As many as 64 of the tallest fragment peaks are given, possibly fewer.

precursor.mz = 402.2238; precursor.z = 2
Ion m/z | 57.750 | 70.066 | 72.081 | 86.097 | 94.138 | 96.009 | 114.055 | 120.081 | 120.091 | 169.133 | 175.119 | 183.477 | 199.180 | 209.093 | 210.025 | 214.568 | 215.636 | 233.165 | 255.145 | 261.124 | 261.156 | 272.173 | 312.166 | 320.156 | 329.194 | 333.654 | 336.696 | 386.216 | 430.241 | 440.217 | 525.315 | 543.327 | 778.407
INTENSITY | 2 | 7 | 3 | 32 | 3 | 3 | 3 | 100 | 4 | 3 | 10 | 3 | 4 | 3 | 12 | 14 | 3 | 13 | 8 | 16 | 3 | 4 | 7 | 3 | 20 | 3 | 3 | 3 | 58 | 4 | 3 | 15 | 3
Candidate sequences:
- [Acetyl]-AFLTGPR (99%)
Mods: acetylation on the N-terminus | Elemental formula: C37H58N10O10 | Error: -0.9 ppm | Share of listed intensity explained: 77% | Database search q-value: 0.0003 | From protein: Progestin and adipoQ receptor family member 4 (Paqr4, Q9JJE4) | Position in protein: 2-8 | Stretches of unproven order: none
Fragment annotation: 70.066: immonium P; 86.097: immonium L/I; 114.055: b1; 120.081: immonium F; 175.119: y1; 255.145: y2-17; 261.124: b2; 272.173: y2; 312.166: y3-17; 329.194: y3; 336.696: y6-18^2; 430.241: y4; 525.315: y5-18; 543.327: y5

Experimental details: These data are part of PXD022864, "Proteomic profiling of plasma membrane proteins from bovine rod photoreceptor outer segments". Species in the dataset: Bos taurus and Mus musculus. Sample conditions: material: retina serial section; section number: 3. Proteins were proteolysed with trypsin. The instrument was Q Exactive HF, and the fragmentation method was HCD.